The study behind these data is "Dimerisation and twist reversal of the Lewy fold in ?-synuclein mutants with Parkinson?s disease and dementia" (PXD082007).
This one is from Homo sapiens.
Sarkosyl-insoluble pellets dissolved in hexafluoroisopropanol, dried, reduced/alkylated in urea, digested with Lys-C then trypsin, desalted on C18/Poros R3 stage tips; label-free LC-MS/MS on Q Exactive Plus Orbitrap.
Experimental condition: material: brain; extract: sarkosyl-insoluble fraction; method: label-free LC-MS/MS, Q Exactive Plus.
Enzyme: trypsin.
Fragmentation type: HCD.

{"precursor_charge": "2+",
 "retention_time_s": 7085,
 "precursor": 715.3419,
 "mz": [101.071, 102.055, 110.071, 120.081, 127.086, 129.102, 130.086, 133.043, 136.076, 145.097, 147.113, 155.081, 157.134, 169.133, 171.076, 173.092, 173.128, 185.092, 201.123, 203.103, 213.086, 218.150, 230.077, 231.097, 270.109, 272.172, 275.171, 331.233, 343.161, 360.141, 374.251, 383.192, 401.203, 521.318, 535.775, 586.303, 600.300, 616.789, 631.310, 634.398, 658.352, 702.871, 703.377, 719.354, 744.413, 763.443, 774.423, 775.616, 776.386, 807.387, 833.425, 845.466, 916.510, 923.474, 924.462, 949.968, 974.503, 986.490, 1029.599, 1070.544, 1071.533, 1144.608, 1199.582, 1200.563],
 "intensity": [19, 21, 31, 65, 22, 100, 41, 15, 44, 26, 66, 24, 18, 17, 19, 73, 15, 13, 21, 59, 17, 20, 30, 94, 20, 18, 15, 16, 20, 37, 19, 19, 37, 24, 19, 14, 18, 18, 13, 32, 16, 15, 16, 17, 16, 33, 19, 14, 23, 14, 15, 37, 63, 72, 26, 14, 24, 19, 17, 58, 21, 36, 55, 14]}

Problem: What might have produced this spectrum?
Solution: TEEFC(cam)EIFRAK
Chance of being right: 99%
Close rivals: none close

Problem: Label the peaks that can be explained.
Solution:
129.102 y1-18
231.097 b2
923.474 y7
147.113 y1
120.081 imm(F)
203.103 a2
1070.544 y8
1199.582 y9
130.086 y1-17
360.141 b3
763.443 y6
634.398 y5
521.318 y4
201.123 y2-17
102.055 imm(E)
218.150 y2
535.775 y8^2+
374.251 y3
600.300 y9^2+
213.086 b2-18
133.043 imm(C(cam))

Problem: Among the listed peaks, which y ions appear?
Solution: y1, y2, y3, y4, y5, y6, y7, y8 and y9.

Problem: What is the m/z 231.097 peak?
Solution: It is b2 at m/z 231.097: the first 2 residues (TE), charge 1+.

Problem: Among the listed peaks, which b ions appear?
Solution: b2 and b3.